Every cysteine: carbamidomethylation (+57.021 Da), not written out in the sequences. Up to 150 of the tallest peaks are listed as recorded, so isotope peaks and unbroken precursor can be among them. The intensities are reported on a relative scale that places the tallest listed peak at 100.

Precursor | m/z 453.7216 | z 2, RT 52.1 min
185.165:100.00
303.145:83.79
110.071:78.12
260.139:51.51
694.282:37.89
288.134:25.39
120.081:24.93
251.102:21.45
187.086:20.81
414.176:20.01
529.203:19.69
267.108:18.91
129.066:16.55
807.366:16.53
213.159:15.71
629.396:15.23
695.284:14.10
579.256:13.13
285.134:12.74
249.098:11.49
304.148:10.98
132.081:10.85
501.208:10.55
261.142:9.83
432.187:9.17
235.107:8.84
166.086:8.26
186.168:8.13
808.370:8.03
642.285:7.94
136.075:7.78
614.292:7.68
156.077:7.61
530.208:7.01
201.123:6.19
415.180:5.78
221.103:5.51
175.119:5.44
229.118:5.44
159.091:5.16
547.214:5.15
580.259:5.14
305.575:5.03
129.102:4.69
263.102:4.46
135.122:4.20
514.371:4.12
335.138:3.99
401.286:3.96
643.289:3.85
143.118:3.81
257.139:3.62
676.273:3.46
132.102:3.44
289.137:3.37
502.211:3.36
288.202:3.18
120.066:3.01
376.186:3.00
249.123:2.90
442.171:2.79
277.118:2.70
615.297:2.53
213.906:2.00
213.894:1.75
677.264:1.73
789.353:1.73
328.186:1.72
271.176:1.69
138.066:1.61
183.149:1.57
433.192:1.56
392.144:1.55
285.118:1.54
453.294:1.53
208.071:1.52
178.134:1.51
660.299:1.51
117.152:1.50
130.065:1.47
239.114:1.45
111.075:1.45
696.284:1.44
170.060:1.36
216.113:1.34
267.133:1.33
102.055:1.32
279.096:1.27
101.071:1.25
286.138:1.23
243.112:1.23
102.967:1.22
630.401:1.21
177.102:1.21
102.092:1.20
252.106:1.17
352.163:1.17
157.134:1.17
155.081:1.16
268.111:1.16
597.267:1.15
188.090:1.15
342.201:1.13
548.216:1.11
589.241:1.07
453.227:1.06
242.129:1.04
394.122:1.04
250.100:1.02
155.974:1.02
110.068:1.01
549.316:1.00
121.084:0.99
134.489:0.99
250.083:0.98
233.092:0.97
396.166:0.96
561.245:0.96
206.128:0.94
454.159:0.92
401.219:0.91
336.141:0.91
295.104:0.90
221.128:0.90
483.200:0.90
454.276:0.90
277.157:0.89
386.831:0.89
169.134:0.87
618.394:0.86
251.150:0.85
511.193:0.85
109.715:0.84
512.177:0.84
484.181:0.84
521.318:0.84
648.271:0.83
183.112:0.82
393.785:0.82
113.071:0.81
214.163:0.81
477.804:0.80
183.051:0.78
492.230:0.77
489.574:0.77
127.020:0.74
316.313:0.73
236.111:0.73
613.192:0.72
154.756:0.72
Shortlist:
* VLDFEHF [99%]
Formula: C44H59N9O12
Theoretical neutral mass: 905.4283 Da
Precursor mass error: +0.4 ppm
Bonds covered: 6 of 6
From protein: Myosin light polypeptide 6 (Myl6, Q60605)
Protein positions: 64-70
Protein's organism: Mus musculus
Residues whose order the peaks leave open: none
Labelled peaks: 166.086 y1 +F, 303.145 y2 +H, 432.187 y3 +E, 579.256 y4 +F, 694.282 y5 +D, 807.366 y6 +L, 213.159 b2 +VL, 328.186 b3 +D, 285.134 y2-H2O, 414.176 y3-H2O, 561.245 y4-H2O, 676.273 y5-H2O, 789.353 y6-H2O, 185.165 a2, 201.123 int(LD-CO), 229.118 int(LD), 235.107 int(DF-CO), 239.114 int(EH-CO), 249.098 int(EH-H2O), 249.123 int(FE-CO), 263.102 int(DF), 267.108 int(EH), 277.118 int(FE), 376.186 int(LDF), 392.144 int(DFE), 529.203 int(DFEH), 102.055 imm(E), 110.071 imm(H), 120.081 imm(F), 111.075 imm(H) isotope, 121.084 imm(F) isotope, 186.168 a2 isotope, 214.163 b2 isotope, 236.111 int(DF-CO) isotope, 250.100 int(EH-H2O) isotope, 268.111 int(EH) isotope, 286.138 y2-H2O isotope, 304.148 y2 isotope, 415.180 y3-H2O isotope, 433.192 y3 isotope, 530.208 int(DFEH) isotope, 580.259 y4 isotope, 695.284 y5 isotope, 696.284 y5 2nd isotope, 808.370 y6 isotope

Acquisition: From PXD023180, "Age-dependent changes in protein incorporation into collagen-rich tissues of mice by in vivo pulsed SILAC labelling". The sample was taken from Mus musculus. The sample: treatment: pulsed SILAC heavy lysine diet. Digestion of the proteins employed trypsin. MS/MS fragmentation: HCD.